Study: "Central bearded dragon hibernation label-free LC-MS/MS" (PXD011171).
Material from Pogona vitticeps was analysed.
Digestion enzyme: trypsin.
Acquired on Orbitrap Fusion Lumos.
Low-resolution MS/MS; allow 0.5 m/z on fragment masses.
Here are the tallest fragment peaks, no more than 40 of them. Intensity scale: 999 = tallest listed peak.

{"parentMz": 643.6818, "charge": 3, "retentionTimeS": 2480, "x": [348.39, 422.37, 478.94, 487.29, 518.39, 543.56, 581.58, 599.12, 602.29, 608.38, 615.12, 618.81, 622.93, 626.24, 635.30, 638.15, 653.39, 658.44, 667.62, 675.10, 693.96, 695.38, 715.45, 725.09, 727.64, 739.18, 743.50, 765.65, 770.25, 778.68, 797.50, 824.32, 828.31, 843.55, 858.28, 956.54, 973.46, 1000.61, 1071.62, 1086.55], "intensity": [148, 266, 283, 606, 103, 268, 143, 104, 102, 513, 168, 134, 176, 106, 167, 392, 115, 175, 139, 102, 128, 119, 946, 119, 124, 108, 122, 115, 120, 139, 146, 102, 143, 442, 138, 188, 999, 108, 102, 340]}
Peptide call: SRTHVNYDIKGDVAVVR (99%)
Mods: none; Theoretical neutral mass: 1928.0228 Da; Error: +0.4 ppm; Intensity explained: 57%; Backbone bonds with an ion: 10 of 16; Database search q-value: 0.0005; From protein: enoyl-CoA hydratase (LOC110090547, A0A6J0VAI3); Residues: 43-59; Precursor neutral mass: 1928.024 Da; Order not shown by the fragments: S1-V5, A14-V15, V16-R17
Marked peaks: 348.39 [b6++], 422.37 [y8++], 478.94 [y9++], 487.29 [b8++], 658.44 [y6], 675.10 [y12++], 693.96 [b12++], 695.38 [b6], 715.45 [y7], 743.50 [b13++], 828.31 [b15++], 843.55 [y8 or y15++], 956.54 [y9], 973.46 [b8], 1071.62 [y10], 1086.55 [b9]